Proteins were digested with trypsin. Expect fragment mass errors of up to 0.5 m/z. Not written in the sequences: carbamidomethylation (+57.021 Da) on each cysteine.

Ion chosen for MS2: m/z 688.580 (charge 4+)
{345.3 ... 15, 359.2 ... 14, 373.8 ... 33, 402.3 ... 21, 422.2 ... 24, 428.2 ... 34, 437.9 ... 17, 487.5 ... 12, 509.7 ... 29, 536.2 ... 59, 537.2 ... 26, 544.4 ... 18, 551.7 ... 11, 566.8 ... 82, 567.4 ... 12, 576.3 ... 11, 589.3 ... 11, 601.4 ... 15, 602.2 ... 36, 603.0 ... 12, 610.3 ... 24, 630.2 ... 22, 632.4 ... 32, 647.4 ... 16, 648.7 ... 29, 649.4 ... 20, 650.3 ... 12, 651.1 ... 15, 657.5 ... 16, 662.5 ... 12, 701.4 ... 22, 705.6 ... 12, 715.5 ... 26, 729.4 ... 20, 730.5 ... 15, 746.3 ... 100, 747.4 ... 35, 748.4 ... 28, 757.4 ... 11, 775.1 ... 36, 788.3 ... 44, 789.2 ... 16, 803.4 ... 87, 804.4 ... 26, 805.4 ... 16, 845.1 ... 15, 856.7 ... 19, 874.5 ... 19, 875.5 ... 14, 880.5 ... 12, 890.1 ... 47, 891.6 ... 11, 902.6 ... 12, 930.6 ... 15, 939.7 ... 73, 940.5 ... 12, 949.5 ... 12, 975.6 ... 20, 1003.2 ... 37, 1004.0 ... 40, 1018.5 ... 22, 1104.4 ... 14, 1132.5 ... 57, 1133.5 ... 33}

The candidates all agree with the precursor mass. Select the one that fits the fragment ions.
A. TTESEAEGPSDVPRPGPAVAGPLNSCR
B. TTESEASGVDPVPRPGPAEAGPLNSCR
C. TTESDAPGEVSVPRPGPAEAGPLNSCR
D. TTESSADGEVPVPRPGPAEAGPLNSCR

It is A, TTESEAEGPSDVPRPGPAVAGPLNSCR. For the b and y ions, the match counts are 19 for A, 12 for B, 12 for C and 11 for D.

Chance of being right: 99%
Peak labels:
422.2,y3
536.2,y4
649.4,y5
746.3,y6
373.8,y6++
803.4,y7
402.3,y7++
874.5,y8
437.9,y8++
775.1,y15++
1104.4,b11
890.1,b18++
939.7,b19++
1004.0,b21++
930.6,b19-H2O++
537.2,y4 isotope
747.4,y6 isotope
804.4,y7 isotope